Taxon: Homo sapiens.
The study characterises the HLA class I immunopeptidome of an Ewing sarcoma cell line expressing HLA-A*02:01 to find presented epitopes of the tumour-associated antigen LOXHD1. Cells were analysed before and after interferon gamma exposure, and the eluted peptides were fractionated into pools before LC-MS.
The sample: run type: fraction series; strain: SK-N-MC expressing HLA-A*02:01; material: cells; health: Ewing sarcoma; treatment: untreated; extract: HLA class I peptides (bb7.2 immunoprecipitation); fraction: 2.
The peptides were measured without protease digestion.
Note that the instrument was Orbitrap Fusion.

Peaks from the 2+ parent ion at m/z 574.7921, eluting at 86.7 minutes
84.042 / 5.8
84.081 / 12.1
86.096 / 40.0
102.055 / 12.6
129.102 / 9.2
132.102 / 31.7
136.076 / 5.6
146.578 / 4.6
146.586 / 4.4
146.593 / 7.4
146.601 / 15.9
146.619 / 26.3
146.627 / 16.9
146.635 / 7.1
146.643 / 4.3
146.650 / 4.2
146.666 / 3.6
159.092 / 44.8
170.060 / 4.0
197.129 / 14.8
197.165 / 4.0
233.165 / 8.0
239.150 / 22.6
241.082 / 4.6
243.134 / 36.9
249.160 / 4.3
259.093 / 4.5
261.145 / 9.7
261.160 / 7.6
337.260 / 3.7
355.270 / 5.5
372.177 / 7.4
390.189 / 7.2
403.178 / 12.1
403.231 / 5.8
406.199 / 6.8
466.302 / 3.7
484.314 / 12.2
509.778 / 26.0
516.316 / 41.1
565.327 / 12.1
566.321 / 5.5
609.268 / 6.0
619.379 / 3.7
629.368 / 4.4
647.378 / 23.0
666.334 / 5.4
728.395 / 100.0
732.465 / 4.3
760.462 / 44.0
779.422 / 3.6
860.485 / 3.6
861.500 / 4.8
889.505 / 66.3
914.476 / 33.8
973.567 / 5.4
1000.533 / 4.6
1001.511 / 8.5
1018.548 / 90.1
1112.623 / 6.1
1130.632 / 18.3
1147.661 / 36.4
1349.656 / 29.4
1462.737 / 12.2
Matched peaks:
  86.096 imm L/I
  102.055 imm E
  132.102 y(1)
  159.092 imm W
  243.134 y(2)-H2O
  261.145 y(2)
  403.178 b(3)-H2O
  516.316 y(4)
  728.395 y(6)
  914.476 y(7)
  1001.511 y(8)
Putative peptide: FSWPDVREL
Estimated probability: 99%
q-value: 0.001
Species: Homo sapiens
Precursor neutral mass: 1147.570 Da
Stretches of unproven order: P4-D5, V6-R7
Another precursor seems to contribute: KLLEYIEEI/2 at m/z 575.33, with b(3) 355.270, y(3) 390.189, b(4) 484.314, b(5) 647.378, y(5) 666.334, b(6) 760.462, b(7) 889.505, b(8) 1018.548